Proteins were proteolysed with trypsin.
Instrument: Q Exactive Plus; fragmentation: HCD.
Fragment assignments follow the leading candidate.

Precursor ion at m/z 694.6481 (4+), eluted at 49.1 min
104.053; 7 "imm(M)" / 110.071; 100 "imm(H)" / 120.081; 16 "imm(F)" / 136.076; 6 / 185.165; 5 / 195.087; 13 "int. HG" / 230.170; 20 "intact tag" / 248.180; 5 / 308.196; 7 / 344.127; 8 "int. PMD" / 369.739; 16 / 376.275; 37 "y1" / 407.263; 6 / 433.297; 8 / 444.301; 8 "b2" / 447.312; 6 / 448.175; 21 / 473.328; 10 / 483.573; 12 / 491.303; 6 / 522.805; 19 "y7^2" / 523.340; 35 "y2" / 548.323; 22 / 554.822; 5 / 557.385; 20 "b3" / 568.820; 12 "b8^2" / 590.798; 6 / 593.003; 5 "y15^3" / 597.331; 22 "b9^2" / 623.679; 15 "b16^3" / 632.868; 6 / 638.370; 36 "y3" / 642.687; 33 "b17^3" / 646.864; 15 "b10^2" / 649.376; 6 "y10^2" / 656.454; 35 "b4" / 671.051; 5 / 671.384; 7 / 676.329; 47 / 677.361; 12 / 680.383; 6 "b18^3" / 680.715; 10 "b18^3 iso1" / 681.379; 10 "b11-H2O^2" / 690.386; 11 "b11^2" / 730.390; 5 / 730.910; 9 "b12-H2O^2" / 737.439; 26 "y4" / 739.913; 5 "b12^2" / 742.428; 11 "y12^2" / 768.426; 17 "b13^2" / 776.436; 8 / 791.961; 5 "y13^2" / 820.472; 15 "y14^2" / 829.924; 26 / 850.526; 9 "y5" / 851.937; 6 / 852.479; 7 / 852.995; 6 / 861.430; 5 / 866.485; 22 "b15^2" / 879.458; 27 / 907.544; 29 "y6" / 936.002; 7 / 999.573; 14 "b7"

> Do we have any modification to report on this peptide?
Yes, the peptide has a TMT 6/10/11-plex tag on the N-terminus and a TMT 6/10/11-plex tag on K22.

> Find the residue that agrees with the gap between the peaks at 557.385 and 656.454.
The distance between the peaks is 99.069, which fits the residue mass of valine (V), 99.068.

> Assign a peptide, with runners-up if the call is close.
1) [TMT6plex]-TIIVPMDHGVSVGPVHGLVDFK[TMT6plex] | confident, 99%

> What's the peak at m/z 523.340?
It is y2 at m/z 523.340: the last 2 residues (FK), charge 1+.

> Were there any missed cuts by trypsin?
No missed sites.

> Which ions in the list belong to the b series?
b2, b3, b4, b7, b8, b9, b10, b11, b12, b13, b15, b16, b17 and b18.